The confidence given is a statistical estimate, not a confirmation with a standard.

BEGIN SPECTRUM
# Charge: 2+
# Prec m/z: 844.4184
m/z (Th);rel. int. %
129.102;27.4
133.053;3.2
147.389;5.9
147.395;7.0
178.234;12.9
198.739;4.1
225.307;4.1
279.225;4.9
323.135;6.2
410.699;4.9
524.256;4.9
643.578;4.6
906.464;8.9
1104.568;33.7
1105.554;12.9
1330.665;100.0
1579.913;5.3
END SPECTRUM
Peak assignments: 906.464 y8; 1104.568 y10; 1330.665 y12
Rank 1: DNKPEPTPYSEAALR 0.60
Neutral mass: 1686.822 Da

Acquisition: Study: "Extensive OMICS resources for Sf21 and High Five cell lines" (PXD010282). The study covers Spodoptera frugiperda and Trichoplusia ni. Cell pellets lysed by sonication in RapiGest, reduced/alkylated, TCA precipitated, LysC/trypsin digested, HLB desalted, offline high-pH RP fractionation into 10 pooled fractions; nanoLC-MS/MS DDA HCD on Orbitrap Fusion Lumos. Sample details: strain: High Five; material: cells; extract: tryptic peptides, high pH reversed-phase prefractionated; method: MaxQuant Andromeda peak list, HCD FTMS. Protease for the digest: trypsin. Fragments with a clear isotope pattern were recalculated as singly charged ions.